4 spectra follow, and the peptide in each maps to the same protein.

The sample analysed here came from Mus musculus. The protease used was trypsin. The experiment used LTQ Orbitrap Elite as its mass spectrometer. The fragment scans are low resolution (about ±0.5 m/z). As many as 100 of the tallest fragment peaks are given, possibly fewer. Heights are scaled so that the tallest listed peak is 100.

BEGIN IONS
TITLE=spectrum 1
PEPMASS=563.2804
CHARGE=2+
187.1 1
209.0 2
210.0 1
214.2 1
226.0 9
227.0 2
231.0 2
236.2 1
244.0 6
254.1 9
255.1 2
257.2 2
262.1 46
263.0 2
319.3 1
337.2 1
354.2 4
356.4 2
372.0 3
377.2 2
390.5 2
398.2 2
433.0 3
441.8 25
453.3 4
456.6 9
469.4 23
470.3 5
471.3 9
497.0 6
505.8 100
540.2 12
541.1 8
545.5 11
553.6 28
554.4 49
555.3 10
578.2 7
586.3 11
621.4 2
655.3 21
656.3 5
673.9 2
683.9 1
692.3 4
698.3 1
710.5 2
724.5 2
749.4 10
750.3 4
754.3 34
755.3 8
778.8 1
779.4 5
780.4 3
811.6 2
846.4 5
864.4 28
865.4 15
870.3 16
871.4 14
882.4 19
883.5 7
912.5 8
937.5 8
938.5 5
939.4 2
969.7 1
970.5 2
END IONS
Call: DKKVDYDSR [99%]
Marked peaks:
* 262.1 = y2 +SR
* 377.2 = y3 +D
* 540.2 = y4 +Y
* 655.3 = y5 +D
* 754.3 = y6 +V
* 882.4 = y7 +K
* 441.8 = y7++
* 505.8 = y8++ +K
* 471.3 = b4
* 586.3 = b5 +D
* 749.4 = b6 +Y
* 864.4 = b7 +D
* 226.0 = b2-H2O
* 354.2 = b3-H2O
* 453.3 = b4-H2O
* 846.4 = b7-H2O
* 554.4 = parent-H2O++
* 656.3 = y5 isotope
* 750.3 = b6 isotope
* 755.3 = y6 isotope
* 883.5 = y7 isotope

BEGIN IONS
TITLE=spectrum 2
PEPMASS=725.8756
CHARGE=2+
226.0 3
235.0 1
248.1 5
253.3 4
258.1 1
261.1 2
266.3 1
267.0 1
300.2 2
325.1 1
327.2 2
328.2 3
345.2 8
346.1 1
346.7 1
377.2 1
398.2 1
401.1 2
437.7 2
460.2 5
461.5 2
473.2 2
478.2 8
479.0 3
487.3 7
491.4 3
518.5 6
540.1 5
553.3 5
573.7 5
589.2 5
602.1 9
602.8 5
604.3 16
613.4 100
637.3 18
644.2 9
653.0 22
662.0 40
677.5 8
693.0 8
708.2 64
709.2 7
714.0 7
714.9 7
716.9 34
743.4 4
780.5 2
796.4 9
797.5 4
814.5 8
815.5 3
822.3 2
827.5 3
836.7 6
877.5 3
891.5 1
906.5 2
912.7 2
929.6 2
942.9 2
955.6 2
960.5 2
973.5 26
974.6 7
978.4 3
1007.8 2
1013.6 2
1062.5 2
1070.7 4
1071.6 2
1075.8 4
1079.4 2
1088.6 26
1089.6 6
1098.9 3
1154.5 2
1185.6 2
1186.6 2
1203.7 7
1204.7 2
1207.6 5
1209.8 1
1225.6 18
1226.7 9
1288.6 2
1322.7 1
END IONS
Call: KPHDHKAPYETK [99%]
Marked peaks:
* 248.1 = y2 +TK
* 377.2 = y3 +E
* 540.1 = y4 +Y
* 637.3 = y5 +P
* 708.2 = y6 +A
* 973.5 = y8 +HK
* 487.3 = y8++
* 1088.6 = y9 +D
* 1225.6 = y10 +H
* 613.4 = y10++
* 662.0 = y11++ +P
* 226.0 = b2 +KP
* 478.2 = b4 +HD
* 743.4 = b6 +HK
* 814.5 = b7 +A
* 1203.7 = b10 +PYE
* 1207.6 = y10-H2O
* 604.3 = y10-H2O++
* 345.2 = b3-H2O
* 460.2 = b4-H2O
* 796.4 = b7-H2O
* 1185.6 = b10-H2O
* 653.0 = b11++ or y11-H2O++
* 716.9 = parent-H2O++
* 479.0 = b4 isotope
* 709.2 = y6 isotope
* 815.5 = b7 isotope
* 974.6 = y8 isotope
* 1089.6 = y9 isotope
* 1204.7 = b10 isotope
* 1226.7 = y10 isotope

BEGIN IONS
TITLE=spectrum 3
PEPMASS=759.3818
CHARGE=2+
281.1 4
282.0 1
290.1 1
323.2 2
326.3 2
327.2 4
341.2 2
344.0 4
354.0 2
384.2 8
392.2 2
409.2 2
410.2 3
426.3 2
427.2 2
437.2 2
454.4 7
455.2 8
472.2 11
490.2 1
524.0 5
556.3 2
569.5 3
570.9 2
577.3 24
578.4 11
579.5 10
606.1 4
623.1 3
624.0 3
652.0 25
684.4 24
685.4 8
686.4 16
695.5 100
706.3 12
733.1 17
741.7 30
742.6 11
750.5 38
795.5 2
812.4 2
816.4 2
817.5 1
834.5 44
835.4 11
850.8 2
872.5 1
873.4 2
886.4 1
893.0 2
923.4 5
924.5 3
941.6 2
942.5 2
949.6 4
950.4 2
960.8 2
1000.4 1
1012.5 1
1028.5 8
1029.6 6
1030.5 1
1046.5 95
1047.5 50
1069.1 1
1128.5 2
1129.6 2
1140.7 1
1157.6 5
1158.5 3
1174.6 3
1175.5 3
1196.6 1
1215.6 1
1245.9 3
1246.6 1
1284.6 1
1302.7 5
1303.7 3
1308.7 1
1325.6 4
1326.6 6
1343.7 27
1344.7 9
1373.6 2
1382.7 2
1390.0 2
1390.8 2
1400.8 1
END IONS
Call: KSGAQPDKESTVDR [99%]
Marked peaks:
* 490.2 = y4
* 577.3 = y5 +S
* 706.3 = y6 +E
* 834.5 = y7 +K
* 949.6 = y8 +D
* 1046.5 = y9 +P
* 524.0 = y9++
* 1174.6 = y10 +Q
* 1302.7 = y12 +GA
* 652.0 = y12++
* 695.5 = y13++ +S
* 472.2 = b5
* 684.4 = b7 +PD
* 812.4 = b8 +K
* 1028.5 = b10 +ES
* 1343.7 = b13 +TVD
* 1157.6 = y10-NH3
* 686.4 = y13-H2O++
* 327.2 = b4-NH3
* 455.2 = b5-NH3
* 795.5 = b8-NH3
* 923.4 = b9-H2O
* 1325.6 = b13-H2O
* 1326.6 = b13-NH3
* 750.5 = parent-H2O++
* 578.4 = y5 isotope
* 685.4 = b7 isotope
* 835.4 = y7 isotope
* 950.4 = y8 isotope
* 1029.6 = b10 isotope
* 1047.5 = y9 isotope
* 1158.5 = y10-NH3 isotope
* 1303.7 = y12 isotope
* 1344.7 = b13 isotope

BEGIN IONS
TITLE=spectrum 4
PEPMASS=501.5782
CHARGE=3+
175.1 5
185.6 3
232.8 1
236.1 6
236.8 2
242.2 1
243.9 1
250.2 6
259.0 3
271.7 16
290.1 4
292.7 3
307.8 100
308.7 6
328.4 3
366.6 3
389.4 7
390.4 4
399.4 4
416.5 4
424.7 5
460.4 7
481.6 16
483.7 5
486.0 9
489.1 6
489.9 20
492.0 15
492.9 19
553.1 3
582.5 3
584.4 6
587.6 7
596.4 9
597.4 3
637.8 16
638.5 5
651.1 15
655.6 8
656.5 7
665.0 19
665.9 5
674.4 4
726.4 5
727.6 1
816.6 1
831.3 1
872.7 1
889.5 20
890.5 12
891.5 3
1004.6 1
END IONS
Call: GRREDYAAGQSHR [99%]
Marked peaks:
* 175.1 = y1 +R
* 399.4 = y3 +SH
* 584.4 = y5 +GQ
* 292.7 = y5++
* 655.6 = y6 +A
* 328.4 = y6++
* 726.4 = y7 +A
* 889.5 = y8 +Y
* 1004.6 = y9 +D
* 250.2 = b4++
* 307.8 = b5++ +D
* 389.4 = b6++ +Y
* 460.4 = b8++ +AA
* 553.1 = b10++ +GQ
* 665.0 = b12++ +SH
* 596.4 = b11++ or b5-H2O
* 727.6 = y7 isotope
* 890.5 = y8 isotope

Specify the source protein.
E3 ubiquitin-protein ligase RBBP6 (Rbbp6, P97868).